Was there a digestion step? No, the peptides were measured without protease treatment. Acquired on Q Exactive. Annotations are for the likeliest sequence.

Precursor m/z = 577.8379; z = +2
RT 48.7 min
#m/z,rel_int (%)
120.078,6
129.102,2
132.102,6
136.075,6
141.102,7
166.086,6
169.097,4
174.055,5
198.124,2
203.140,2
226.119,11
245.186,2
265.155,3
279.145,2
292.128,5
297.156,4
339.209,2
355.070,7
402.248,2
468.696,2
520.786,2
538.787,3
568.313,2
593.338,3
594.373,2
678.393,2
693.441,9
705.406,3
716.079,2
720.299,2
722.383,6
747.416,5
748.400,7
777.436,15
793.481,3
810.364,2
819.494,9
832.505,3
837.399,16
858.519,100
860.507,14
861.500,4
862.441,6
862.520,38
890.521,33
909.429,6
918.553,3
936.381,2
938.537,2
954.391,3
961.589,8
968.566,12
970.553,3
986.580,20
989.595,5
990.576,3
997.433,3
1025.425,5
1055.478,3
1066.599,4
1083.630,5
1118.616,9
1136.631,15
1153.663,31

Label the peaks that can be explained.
[(166.086, "y1+"), (265.155, "y2+"), (858.519, "y7+"), (986.580, "y8+"), (1083.630, "y9+"), (169.097, "b2+"), (297.156, "b3+"), (777.436, "b7+"), (890.521, "b8+"), (989.595, "b9+"), (1066.599, "y9-NH3+"), (279.145, "b3-H2O+"), (141.102, "a2+"), (862.520, "a8+"), (961.589, "a9+"), (198.124, "int PQ-CO"), (226.119, "int PQ"), (594.373, "int PIRNI"), (693.441, "int PIRNIV")]

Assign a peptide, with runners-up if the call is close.
APQPIRNIVF (prob. 99%)